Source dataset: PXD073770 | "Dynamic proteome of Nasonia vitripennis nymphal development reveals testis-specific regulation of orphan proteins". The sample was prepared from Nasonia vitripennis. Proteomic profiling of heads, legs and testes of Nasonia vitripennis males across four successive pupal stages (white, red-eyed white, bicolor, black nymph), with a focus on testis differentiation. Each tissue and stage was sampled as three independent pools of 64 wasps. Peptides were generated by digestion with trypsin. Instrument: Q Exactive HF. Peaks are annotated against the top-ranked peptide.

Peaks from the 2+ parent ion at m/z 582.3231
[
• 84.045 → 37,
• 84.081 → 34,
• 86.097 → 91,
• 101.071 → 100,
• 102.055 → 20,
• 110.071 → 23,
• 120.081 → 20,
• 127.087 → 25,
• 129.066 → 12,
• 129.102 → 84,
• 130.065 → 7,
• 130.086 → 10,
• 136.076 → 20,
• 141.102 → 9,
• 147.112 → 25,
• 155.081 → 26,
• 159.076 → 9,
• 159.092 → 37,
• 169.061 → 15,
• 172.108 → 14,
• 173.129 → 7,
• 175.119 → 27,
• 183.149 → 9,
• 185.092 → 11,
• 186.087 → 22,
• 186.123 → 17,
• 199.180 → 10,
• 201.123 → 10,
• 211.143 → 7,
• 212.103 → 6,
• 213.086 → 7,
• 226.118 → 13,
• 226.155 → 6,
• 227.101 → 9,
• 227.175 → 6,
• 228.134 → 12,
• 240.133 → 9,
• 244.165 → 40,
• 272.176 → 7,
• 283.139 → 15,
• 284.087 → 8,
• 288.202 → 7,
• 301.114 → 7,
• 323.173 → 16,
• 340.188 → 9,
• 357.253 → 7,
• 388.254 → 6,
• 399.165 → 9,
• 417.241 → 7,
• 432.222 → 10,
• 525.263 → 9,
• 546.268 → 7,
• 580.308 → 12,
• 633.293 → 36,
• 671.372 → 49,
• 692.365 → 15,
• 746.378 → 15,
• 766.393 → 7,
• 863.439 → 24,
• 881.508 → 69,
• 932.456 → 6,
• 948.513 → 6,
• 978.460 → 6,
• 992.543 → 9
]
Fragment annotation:
147.112 → y1 +K
388.254 → y3 +LQ
671.372 → y6 +PAD
881.508 → y8 +PL
155.081 → b2 +GP
283.139 → b3 +Q
129.102 → y1-H2O
130.086 → y1-NH3
992.543 → y9-NH3
127.087 → a2
323.173 → PQP internal
525.263 → PADLQ internal
84.045 → imm(Q-NH3)
84.081 → imm(K-NH3)
86.097 → imm(L/I)
101.071 → imm(Q)
Best match: GPQPLPADLQK
Reliability: 99%
Other possibilities: nothing close
Modified residues: none
Theoretical neutral mass: 1162.6346 Da
Precursor mass error: -2.6 ppm
Matched intensity: 49%
Cleavages seen: 5 of 10
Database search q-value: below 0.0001
Source protein: Uncharacterized protein (100122875, A0A7M7INM5)
Position in protein: 245-255
Stretches of unproven order: G1-P2, P4-L5, P6-D8, L9-Q10